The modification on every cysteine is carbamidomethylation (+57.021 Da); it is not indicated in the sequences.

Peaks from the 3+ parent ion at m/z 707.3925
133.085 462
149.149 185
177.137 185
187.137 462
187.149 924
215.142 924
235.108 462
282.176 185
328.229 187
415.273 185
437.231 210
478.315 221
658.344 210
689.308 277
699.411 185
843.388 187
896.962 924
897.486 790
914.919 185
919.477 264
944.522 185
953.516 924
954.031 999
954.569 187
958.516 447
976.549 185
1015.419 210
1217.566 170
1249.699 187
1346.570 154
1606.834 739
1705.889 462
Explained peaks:
| m/z | ion |
|---|---|
| 958.52 | y9 |
| 1249.70 | y11 |
| 1606.83 | y14 |
| 1705.89 | y15 |
| 896.96 | y16(2+) |
| 953.52 | y17(2+) |
| 215.14 | b2 |
| 328.23 | b3 |
| 944.52 | y17-H2O(2+) |
Best match: TLISVIEDYKGDANLILDK, 90%
Monoisotopic mass: 2119.1413 Da; Explained intensity: 40%; Bonds covered: 6 of 18; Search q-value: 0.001

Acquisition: The material is from Opisthorchis viverrini. Recorded for this sample: material: extracellular vesicles pelleting at 15,000 g (microvesicles); extract: EV cargo (luminal) proteins. Digestion: trypsin. MS used: TripleTOF 6600.